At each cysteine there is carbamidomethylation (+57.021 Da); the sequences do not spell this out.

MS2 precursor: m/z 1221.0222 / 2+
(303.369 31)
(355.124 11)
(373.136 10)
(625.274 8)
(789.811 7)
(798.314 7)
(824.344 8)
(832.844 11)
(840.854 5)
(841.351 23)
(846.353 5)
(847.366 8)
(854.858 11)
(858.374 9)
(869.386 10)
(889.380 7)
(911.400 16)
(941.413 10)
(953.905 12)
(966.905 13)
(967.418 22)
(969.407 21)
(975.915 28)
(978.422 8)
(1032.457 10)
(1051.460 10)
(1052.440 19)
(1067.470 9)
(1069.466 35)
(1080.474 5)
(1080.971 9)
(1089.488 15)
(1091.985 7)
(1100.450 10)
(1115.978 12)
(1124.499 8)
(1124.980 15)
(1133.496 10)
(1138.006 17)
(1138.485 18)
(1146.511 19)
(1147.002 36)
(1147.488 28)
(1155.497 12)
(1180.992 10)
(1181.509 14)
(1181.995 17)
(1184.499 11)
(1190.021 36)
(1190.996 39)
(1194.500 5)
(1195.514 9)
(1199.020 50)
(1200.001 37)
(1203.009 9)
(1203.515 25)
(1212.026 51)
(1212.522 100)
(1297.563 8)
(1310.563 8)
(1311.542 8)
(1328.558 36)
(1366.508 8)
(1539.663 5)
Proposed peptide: unassigned
Precursor neutral mass: 2440.030 Da

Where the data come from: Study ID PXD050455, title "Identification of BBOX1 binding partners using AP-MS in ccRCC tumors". Taxon: Homo sapiens. Sample details: material: cell-derived xenograft tumor; extract: HA-agarose immunoprecipitate, tryptic digest. Proteolysis: trypsin. Fragmentation was carried out by HCD, with Q Exactive HF as the instrument.